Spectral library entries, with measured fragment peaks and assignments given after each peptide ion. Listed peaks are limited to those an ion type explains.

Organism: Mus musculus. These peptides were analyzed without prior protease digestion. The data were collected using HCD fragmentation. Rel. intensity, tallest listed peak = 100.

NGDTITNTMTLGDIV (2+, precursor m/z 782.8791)
104.0536 20 imm. M
118.0869 13 y1
172.0721 39 b2
231.1710 76 y2
274.1040 11 internal GDT
286.1404 100 internal LGD
287.0994 25 b3
299.1357 13 internal TNT-18
317.1463 14 internal TNT
370.1367 57 b4-18
371.1209 21 b4-17
385.2095 10 y4-18
387.1885 52 internal GDTI
388.1473 50 b4
399.2252 13 internal LGDI
483.2212 35 b5-18
484.2050 14 b5-17
501.2320 20 b5
516.3047 10 y5
584.2690 12 b6-18
602.2794 13 b6
799.3594 12 b8-18
800.3401 13 b8-17
817.3738 16 b8
930.3998 10 b9-18
948.4130 11 b9
1031.4484 28 b10-18
1049.4592 10 b10
1144.5347 10 b11-18
1334.5936 13 b13
ID confidence: near certain

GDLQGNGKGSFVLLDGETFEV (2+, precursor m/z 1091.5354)
120.0813 100 imm. F
145.0613 16 a2
229.1187 100 y2-18
247.1293 33 y2
286.1401 43 b3
376.1872 13 y3-18
394.1977 24 y3
397.1725 13 b4-17
414.1978 16 b4
495.2461 19 y4
580.7881 12 b12^2
637.3309 13 b13^2
663.2985 16 y6-18
751.3834 14 b15^2
827.4010 12 b9
914.4362 13 b10
1033.5035 12 a11
1061.5027 29 b11
1143.5411 20 b12-17
1160.5707 42 b12
1273.6562 38 b13
1386.7408 29 b14
1501.7729 19 b15
ID confidence: near certain

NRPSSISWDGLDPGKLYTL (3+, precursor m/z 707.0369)
132.1023 53 y1
136.0760 95 imm. Y
159.0920 100 imm. W
215.1395 26 y2-18
233.1500 85 y2
254.1252 25 b2-17
271.1517 34 b2
283.1770 68 internal PGK
286.1402 16 internal DGL
371.6963 8 b7^2
389.1464 14 internal SWD
396.2377 35 y7^2
396.2613 32 internal PGKL
398.2042 12 internal DPGK
401.1674 14 internal DGLD
541.7554 9 b10-18^2
542.2701 13 b5
559.3250 36 internal PGKLY
627.3583 17 a6
655.3534 50 b6
660.3730 25 internal PGKLYT
694.4150 8 y6
724.3745 18 b7-18
742.3854 54 b7
773.4576 13 y7-18
791.4672 82 y7
862.4426 20 b16^2
900.4685 9 a8
906.4943 19 y8
928.4650 17 b8
943.9737 8 b17^2
1043.4917 27 b9
1100.5137 37 b10
1213.5969 10 b11
1328.6261 48 b12
ID confidence: near certain

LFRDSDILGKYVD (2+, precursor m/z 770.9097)
120.0813 85 imm. F
136.0760 100 imm. Y
233.1652 8 a2
299.2085 8 internal LGK
448.2562 12 internal GKYV
524.2723 9 y4
573.3207 15 b10^2
581.2945 11 y5
645.8467 50 b11-18^2
654.8522 84 b11^2
704.3864 45 b12^2
734.3474 41 b6
847.4316 38 b7
932.5214 10 a8
960.5167 73 b8
1017.5385 49 b9
1145.6334 41 b10
ID confidence: near certain